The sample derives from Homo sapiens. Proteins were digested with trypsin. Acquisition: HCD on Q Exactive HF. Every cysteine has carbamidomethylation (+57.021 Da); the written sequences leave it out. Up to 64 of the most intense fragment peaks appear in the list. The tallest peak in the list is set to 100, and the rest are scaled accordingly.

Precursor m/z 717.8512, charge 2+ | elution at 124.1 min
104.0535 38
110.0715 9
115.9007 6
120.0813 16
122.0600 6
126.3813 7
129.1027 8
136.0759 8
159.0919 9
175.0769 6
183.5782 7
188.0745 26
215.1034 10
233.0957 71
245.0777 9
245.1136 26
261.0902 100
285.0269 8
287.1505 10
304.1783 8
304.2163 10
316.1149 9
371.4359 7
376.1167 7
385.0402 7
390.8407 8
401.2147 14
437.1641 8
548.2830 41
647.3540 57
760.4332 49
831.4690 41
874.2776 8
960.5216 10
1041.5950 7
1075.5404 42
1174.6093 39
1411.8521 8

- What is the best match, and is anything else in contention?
  MEVDEALVFRPE
Confidence: high, 99%

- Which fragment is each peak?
  104.05 = imm M; 120.08 = imm F; 215.10 = int. VD; 233.10 = a2; 245.08 = int. DE; 245.11 = y2; 261.09 = b2; 304.18 = int. FR; 316.11 = int. DEA; 401.21 = y3; 548.28 = y4; 647.35 = y5; 760.43 = y6; 831.47 = y7; 960.52 = y8; 1075.54 = y9; 1174.61 = y10

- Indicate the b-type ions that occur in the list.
  b2.